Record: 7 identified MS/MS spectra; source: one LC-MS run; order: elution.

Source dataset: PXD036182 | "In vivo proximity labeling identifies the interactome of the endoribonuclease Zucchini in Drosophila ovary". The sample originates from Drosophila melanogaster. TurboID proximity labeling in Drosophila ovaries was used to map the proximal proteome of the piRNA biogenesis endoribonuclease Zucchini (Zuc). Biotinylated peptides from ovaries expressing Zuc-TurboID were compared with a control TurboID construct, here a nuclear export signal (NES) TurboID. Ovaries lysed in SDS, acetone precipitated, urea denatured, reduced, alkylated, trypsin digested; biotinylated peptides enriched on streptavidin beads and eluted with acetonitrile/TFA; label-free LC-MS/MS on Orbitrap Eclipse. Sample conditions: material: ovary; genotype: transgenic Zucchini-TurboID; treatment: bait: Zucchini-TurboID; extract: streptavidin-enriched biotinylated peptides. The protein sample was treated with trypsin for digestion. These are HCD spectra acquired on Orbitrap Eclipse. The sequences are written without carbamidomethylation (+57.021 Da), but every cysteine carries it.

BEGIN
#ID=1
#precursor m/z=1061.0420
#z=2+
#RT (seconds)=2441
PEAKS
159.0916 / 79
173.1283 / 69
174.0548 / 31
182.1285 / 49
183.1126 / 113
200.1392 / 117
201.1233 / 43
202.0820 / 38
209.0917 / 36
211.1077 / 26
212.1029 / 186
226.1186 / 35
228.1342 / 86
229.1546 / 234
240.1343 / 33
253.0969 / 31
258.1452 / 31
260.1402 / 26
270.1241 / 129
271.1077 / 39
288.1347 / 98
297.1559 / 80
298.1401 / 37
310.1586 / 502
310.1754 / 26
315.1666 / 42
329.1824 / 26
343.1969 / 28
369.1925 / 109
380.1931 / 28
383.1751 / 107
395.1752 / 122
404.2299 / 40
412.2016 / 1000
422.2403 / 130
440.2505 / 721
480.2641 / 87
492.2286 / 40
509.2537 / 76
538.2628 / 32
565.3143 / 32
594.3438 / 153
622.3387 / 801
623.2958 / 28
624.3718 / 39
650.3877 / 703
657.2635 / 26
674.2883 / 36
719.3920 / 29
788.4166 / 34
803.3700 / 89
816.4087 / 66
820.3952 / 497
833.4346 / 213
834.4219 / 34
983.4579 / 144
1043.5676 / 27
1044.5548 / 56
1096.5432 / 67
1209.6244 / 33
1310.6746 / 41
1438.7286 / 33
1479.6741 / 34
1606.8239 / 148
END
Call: WTVQPAGATLLYPGQNNYK
Certainty: 99%
Runners-up: nothing close
Peak annotations: 159.09 = imm. W | 260.14 = a2 | 270.12 = b2-H2O | 288.13 = b2 | 310.18 = y2 | 369.19 = b3-H2O | 538.26 = y4 | 803.37 = y7-NH3 | 820.40 = y7 | 983.46 = y8 | 1096.54 = y9 | 1209.62 = y10 | 1310.67 = y11 | 1438.73 = y13 | 1606.82 = y15

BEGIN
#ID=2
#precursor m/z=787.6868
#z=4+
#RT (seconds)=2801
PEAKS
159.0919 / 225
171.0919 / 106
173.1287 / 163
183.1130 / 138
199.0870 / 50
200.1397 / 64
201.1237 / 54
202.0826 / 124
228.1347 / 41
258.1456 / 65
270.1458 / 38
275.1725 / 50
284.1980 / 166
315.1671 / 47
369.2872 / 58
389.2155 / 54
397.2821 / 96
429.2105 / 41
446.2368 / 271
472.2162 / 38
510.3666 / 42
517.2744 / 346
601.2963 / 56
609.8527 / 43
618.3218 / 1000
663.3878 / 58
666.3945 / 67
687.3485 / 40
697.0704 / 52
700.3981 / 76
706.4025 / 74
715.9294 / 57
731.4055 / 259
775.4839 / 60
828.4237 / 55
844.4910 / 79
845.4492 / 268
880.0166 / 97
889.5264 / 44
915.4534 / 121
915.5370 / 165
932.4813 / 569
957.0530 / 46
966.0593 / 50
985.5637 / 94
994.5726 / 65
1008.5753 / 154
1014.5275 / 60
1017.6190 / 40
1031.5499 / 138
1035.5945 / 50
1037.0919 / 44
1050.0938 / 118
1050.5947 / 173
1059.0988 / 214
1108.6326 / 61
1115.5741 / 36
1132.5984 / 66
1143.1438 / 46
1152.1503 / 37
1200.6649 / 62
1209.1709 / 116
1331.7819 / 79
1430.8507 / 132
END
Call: LGLLLQHNKSNIVKEAAWTVSNITAGNQK
Certainty: 99%
Runners-up: nothing close
Peak annotations: 159.09 = imm. W | 173.13 = TV-CO internal | 183.11 = TV-H2O internal | 200.14 = NI-CO internal | 201.12 = TV internal | 202.08 = SN internal | 228.13 = NI internal | 258.15 = y2-NH3 | 275.17 = y2 | 284.20 = b3 | 315.17 = SNI internal | 369.29 = a4 | 389.22 = y3 | 397.28 = b4 | 429.21 = y4-NH3 | 446.24 = y4 | 510.37 = b5 | 517.27 = y5 | 601.30 = y6-NH3 | 609.85 = b11 2+ | 618.32 = y6 | 666.39 = b12 2+ | 706.40 = b19 3+ | 715.93 = b13 2+ | 731.41 = y7 | 775.48 = b7 | 828.42 = y8-NH3 | 844.49 = b15 2+ | 845.45 = y8 | 880.02 = b16 2+ | 889.53 = b8 | 915.45 = y9-NH3 | 915.54 = b17 2+ | 932.48 = y9 | 1008.58 = b18 2+ | 1014.53 = y10-NH3 | 1017.62 = b9 | 1031.55 = y10 | 1050.09 = b19-H2O 2+ | 1050.59 = b19-NH3 2+ | 1059.10 = b19 2+ | 1108.63 = b20 2+ | 1115.57 = y11-NH3 | 1132.60 = y11 | 1143.14 = b21-H2O 2+ | 1152.15 = b21 2+ | 1209.17 = b22 2+ | 1331.78 = b12 | 1430.85 = b13

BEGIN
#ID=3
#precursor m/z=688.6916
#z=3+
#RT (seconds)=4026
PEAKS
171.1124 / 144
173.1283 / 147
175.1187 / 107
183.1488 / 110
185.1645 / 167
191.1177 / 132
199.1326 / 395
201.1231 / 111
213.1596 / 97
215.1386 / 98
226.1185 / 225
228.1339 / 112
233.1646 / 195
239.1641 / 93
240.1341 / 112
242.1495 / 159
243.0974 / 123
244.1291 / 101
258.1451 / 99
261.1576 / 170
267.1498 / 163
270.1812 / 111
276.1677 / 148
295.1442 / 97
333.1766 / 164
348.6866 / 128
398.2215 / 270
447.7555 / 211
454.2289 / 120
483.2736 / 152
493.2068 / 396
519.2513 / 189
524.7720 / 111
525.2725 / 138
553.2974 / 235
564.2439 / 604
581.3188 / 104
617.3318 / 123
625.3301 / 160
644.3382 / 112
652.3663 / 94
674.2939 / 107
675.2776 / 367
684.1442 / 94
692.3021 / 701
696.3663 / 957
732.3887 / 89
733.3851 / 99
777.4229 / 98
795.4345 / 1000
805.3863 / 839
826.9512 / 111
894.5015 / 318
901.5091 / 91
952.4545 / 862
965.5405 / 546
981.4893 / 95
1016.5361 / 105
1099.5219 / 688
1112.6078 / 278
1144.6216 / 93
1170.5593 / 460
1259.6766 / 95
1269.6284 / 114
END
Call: NKPDGLAVVAFFIQACGEK
Certainty: 99%
Runners-up: nothing close
Peak annotations: 171.11 = GL internal | 226.12 = b2-NH3 | 233.16 = FI-CO internal | 242.15 = IQ internal | 258.15 = y2-H2O | 261.16 = FI internal | 267.15 = FF-CO internal | 270.18 = AVV internal | 295.14 = FF internal | 333.18 = y3 | 348.69 = b7 2+ | 398.22 = b8 2+ | 447.76 = b9 2+ | 454.23 = PDGLA internal | 483.27 = b10 2+ | 493.21 = y4 | 553.30 = PDGLAV internal | 564.24 = y5 | 625.33 = b6 | 674.29 = y6-H2O | 675.28 = y6-NH3 | 692.30 = y6 | 696.37 = b7 | 777.42 = b8-H2O | 795.43 = b8 | 805.39 = y7 | 894.50 = b9 | 952.45 = y8 | 965.54 = b10 | 1099.52 = y9 | 1112.61 = b11 | 1170.56 = y10 | 1259.68 = b12 | 1269.63 = y11

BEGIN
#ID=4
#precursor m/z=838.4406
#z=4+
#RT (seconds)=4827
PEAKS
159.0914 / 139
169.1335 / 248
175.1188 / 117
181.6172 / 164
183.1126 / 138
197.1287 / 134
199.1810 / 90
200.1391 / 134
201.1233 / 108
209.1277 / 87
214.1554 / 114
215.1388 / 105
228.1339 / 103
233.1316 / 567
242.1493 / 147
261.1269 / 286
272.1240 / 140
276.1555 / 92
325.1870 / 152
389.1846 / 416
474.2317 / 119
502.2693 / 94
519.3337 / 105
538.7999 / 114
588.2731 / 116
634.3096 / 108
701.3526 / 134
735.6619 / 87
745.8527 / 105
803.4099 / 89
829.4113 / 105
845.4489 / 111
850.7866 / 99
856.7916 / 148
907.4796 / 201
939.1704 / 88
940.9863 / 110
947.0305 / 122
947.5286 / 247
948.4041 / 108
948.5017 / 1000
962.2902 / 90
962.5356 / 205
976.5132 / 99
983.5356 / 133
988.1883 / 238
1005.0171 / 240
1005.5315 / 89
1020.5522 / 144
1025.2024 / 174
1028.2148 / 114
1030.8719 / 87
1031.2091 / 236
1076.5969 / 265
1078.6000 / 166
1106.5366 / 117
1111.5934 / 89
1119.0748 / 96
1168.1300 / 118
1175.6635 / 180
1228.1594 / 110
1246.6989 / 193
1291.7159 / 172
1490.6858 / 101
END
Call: M(+15.99)LQIEEEFVQRICADIIAVKPDLVFTEK
Certainty: 90%
Runners-up: nothing close
Peak annotations: 197.13 = b2-CH4SO | 233.13 = a2 | 261.13 = b2 | 276.16 = y2 | 325.19 = b3-CH4SO | 389.18 = b3 | 502.27 = b4 | 538.80 = y9 2+ | 907.48 = y23 3+ | 948.50 = y8 | 988.19 = y25 3+ | 1030.87 = y26 3+ | 1031.21 = y26 3+ iso1 | 1076.60 = y9 | 1175.66 = y10 | 1246.70 = y11

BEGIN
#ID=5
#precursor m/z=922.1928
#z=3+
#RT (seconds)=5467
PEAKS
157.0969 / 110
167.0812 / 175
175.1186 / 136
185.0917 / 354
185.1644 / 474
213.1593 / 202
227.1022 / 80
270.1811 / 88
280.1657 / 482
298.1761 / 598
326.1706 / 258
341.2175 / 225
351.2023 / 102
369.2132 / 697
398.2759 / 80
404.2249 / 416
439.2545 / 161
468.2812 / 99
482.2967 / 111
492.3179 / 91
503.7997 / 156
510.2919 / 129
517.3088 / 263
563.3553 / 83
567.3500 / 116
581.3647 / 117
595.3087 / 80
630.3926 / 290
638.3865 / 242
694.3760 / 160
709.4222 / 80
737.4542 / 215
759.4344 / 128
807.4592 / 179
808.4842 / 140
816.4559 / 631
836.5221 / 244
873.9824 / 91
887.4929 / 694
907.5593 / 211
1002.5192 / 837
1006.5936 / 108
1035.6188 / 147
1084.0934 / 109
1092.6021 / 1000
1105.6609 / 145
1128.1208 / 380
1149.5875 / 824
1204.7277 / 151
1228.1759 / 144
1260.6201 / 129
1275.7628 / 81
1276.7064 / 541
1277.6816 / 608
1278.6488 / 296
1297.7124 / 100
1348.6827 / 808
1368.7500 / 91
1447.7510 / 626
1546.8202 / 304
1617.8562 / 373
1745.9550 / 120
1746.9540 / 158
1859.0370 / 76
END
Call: VLPSIAPEVLKAVVAQFDAGELITQR
Certainty: 99%
Runners-up: nothing close
Peak annotations: 157.10 = PS-CO internal | 167.08 = PS-H2O internal | 175.12 = y1 | 185.09 = PS internal | 185.16 = a2 | 213.16 = b2 | 227.10 = PE internal | 270.18 = AVV internal | 280.17 = LPS-H2O internal | 298.18 = LPS internal | 326.17 = PEV internal | 341.22 = AVVA internal | 369.21 = PSIA internal | 398.28 = KAVV internal | 404.22 = y3 | 439.25 = PEVL internal | 492.32 = b5-H2O | 517.31 = y4 | 563.36 = b6-H2O | 567.35 = PEVLK internal | 581.36 = b6 | 595.31 = PSIAPE internal | 630.39 = y5 | 638.39 = PEVLKA internal | 759.43 = y6 | 807.46 = b8 | 808.48 = b16 2+ | 816.46 = y7 | 887.49 = y8 | 1002.52 = y9 | 1084.09 = y20-NH3 2+ | 1092.60 = y20 2+ | 1128.12 = y21 2+ | 1149.59 = y10 | 1228.18 = y23 2+ | 1260.62 = y11-NH3 | 1276.71 = y24 2+ | 1348.68 = y12 | 1447.75 = y13 | 1546.82 = y14 | 1617.86 = y15 | 1745.96 = y16 | 1746.95 = y16 iso1 | 1859.04 = y17

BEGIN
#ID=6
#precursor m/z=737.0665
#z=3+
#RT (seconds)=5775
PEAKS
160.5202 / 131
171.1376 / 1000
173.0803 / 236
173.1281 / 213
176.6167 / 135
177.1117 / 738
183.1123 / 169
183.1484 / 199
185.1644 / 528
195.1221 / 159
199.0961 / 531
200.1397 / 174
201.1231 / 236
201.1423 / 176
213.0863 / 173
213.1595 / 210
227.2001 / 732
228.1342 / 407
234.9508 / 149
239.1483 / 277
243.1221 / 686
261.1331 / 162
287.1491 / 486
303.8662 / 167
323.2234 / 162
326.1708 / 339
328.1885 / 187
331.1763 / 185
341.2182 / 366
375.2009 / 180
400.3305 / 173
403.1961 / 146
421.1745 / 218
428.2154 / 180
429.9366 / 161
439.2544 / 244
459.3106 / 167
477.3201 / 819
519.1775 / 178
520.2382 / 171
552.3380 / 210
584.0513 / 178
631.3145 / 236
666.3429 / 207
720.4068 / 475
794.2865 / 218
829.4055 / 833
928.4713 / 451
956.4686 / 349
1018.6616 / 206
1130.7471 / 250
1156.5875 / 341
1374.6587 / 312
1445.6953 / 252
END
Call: VLPDILLASMDIVYQEYVK
Certainty: 90%
Runners-up: nothing close
Peak annotations: 185.16 = a2 | 213.16 = b2 | 261.13 = y4-NH3 2+ | 326.17 = LPD internal | 328.19 = DIV internal | 421.17 = YQE internal | 439.25 = LPDI internal | 520.24 = VYQE internal | 552.34 = PDILL internal | 666.34 = y5 | 829.41 = y6 | 928.47 = y7 | 1156.59 = y9 | 1374.66 = y11 | 1445.70 = y12

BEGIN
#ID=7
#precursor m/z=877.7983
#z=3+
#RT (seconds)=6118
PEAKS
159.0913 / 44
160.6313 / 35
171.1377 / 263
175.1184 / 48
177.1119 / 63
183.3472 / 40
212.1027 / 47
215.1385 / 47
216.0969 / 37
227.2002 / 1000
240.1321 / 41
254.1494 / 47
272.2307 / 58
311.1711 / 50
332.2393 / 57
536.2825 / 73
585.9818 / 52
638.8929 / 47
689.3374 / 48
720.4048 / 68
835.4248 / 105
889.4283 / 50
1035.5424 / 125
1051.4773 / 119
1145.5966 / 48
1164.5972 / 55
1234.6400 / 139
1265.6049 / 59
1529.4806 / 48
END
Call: TCPNVLILATSNLAQSIDLAFVDR
Certainty: 90%
Runners-up: nothing close
Peak annotations: 175.12 = y1 | 311.17 = PNV internal | 536.28 = y4 | 720.40 = y6 | 835.42 = y7 | 1035.54 = y9 | 1145.60 = y10-H2O | 1234.64 = y11